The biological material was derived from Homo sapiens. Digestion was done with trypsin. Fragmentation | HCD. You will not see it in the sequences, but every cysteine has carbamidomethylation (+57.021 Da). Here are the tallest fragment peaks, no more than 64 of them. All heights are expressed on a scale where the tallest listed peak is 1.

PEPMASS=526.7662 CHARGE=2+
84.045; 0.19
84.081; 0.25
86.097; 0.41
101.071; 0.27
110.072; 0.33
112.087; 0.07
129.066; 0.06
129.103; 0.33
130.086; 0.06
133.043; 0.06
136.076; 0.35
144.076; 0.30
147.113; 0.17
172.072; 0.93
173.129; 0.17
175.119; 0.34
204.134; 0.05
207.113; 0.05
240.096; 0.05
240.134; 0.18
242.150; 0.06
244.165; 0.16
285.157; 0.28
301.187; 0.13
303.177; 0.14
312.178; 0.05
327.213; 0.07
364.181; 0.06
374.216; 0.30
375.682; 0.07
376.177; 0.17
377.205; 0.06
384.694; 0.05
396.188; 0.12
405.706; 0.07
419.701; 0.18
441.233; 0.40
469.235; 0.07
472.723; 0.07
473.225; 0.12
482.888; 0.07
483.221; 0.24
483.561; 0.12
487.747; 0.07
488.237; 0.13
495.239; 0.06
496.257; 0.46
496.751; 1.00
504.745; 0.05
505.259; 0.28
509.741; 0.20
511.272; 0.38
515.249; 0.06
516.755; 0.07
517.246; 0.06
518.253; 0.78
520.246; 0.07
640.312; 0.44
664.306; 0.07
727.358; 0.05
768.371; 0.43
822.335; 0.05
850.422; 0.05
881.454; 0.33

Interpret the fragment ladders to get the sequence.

With a charge of 2+, the precursor at m/z 526.7662 amounts to 1051.518 Da as a neutral molecule.

y series | from C-terminus | start H2O + H+ (19.018):
y1 175.119: +156.101 = R
y2 303.177: +128.058 = Q
y3 374.216: +71.039 = A
y4 511.272: +137.056 = H
y5 640.312: +129.040 = E
y6 768.371: +128.059 = Q
y7 881.454: +113.083 = L/I
How far from the last y ion to MH+? 171.07 = tentatively G + N, order unknown

b ions: N-terminus first, starting mass one proton (1.007):
b? 172.072: +171.065 = tentatively G + N, order unknown
b? 285.157: +113.085 = L/I

Combined: [gap 171.065]LQEHAQR. These steps give only the mass of each gap. L is written for L/I.

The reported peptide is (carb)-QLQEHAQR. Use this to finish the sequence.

171.065 Da is (carb)-Q, whose residues add up to 171.064.
Calculated mass 1051.516 Da; observed 1051.518 Da.

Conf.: secure, 99%
Peak annotations: b1 = 172.07, precursor-NH3^2+ = 518.25, y5 = 640.31, y6 = 768.37, L/I immonium = 86.10, y7^2+ = 441.23, y4 = 511.27, y1 = 175.12, y7 = 881.45, H immonium = 110.07, y3 = 374.22, a1 = 144.08, b2 = 285.16, Q immonium = 101.07, E-H2O immonium = 84.05, y6-NH3^2+ = 376.18, y2 = 303.18, b3-NH3 = 396.19, R-NH3 immonium = 112.09, b6^2+ = 375.68, int. LQ = 242.15, y6^2+ = 384.69